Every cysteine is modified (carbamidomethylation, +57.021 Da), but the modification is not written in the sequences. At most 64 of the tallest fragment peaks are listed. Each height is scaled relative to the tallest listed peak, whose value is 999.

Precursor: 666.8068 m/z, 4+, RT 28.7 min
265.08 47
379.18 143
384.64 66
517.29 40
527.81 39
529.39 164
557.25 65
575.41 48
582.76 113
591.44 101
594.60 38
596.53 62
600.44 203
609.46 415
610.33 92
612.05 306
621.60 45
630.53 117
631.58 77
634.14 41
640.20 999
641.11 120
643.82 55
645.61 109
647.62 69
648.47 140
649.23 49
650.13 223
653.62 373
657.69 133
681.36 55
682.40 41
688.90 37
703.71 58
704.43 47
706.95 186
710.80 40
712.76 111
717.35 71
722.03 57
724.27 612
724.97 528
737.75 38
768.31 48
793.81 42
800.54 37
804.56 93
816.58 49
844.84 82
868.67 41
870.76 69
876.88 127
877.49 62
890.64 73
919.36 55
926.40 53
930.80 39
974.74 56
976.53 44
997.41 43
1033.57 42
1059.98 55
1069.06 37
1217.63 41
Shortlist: {"SRGSGHSQEQPAPQPSGGDSSTPQER": "99%"}
Elemental formula: C105H166N38O44
Monoisotopic mass: 2663.1920 Da
Mass error: +2.3 ppm
Bond coverage: 8 of 25
Protein's organism: Canis lupus
Precursor neutral mass: 2663.198 Da
Stretches of unproven order: S1-A12, P13-Q14, P15-S16, G18-D19, P23-R26
Ions assigned:
y4: 529.39
b18+++ or b6: 582.76
y12++: 609.46
b12++: 612.05
y5: 630.53
b20+++: 650.13
y14++: 722.03
b14++: 724.27
y7: 804.56
b16++: 816.58
b17++: 844.84
b20++: 974.74
y9: 976.53
y10: 1033.57
y12: 1217.63

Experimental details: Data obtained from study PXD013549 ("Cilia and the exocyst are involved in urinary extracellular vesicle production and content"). Species sampled: Canis lupus familiaris. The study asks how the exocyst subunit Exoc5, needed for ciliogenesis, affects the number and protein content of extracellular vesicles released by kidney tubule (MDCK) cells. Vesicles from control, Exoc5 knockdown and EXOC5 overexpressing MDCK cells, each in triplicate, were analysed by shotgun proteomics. The sample: strain: MDCK; material: extracellular vesicles from conditioned medium; medium: MEM with 5% exosome-depleted FBS; extract: ultracentrifugation pellet, tryptic digest. The peptides result from digestion with trypsin. Note that the instrument was LTQ Orbitrap Elite. Fragments were measured at unit resolution, so match them within 0.5 m/z.